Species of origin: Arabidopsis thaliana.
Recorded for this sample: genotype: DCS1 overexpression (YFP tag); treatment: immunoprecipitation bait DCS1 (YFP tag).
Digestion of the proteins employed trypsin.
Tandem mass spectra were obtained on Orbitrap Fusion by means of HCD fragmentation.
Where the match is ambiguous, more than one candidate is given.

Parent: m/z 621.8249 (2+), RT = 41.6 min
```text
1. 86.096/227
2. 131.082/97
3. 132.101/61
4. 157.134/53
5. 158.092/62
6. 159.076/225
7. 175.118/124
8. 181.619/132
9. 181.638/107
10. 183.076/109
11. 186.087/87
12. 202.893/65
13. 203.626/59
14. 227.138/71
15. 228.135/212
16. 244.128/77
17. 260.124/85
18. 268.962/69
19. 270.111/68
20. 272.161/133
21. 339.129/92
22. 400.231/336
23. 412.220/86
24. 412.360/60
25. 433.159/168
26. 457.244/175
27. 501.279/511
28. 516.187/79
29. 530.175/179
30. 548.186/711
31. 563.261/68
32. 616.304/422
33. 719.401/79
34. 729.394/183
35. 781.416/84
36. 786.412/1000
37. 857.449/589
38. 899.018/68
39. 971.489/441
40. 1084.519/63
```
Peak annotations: y1 +R 175.118; y3 +PQ 400.231; y4 +T 501.279; y5 +D 616.304; y6 +L 729.394; y7 +G 786.412; y8 +A 857.449; y9 +N 971.489; b2 +SA 159.076; b3 +L 272.161; b5 +NA 457.244; y1-NH3 158.092; a2 131.082; internal NA 186.087; internal LN 228.135; imm L/I 86.096
Rank 1: SALNAGLDTPQR, very high
PTMs: none
Chemical formula: C51H87N17O19
Neutral mass: 1241.635 Da
Order not shown by the fragments: S1-A2, P10-Q11